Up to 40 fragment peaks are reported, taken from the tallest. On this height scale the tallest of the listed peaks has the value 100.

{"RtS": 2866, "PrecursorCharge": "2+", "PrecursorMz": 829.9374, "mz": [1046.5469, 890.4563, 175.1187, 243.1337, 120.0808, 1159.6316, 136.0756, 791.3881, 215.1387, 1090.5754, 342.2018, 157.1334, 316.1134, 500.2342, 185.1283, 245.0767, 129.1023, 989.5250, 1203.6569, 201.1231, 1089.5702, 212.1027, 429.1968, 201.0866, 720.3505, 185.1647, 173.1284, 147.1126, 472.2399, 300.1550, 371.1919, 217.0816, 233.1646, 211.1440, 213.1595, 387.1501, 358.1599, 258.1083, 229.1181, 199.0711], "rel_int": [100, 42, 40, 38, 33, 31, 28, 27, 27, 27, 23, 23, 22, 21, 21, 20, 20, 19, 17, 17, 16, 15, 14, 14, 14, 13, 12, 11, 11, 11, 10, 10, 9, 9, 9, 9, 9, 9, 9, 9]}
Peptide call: ALEDAIGVVASTLEDR
Reliability: 50%
Could also be: ALEDAIGVVASTIEDR [50%]
Mass alone cannot separate the I and L versions.
Ion assignments (best match): 1046.5469 y10, 890.4563 y8, 175.1187 y1, 243.1337 internal LE, 1159.6316 y11, 791.3881 y7, 215.1387 internal TL, 157.1334 a2, 316.1134 internal EDA, 500.2342 b5, 185.1283 b2, 245.0767 internal ED, 989.5250 y9, 429.1968 b4, 720.3505 y6, 472.2399 a5, 300.1550 internal DAI, 217.0816 internal ED-CO, 358.1599 internal LED

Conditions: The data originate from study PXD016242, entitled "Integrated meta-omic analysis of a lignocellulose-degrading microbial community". The sample: organism: SEM1b microbial consortium (Ruminiclostridium thermocellum, Coprothermobacter proteolyticus, Methanothermobacter thermautotrophicus and others); material: cells from culture; medium: spruce cellulose medium; time: 18 h. Proteolytic enzyme: trypsin. The fragmentation method was HCD, and the measurements were made on Q Exactive.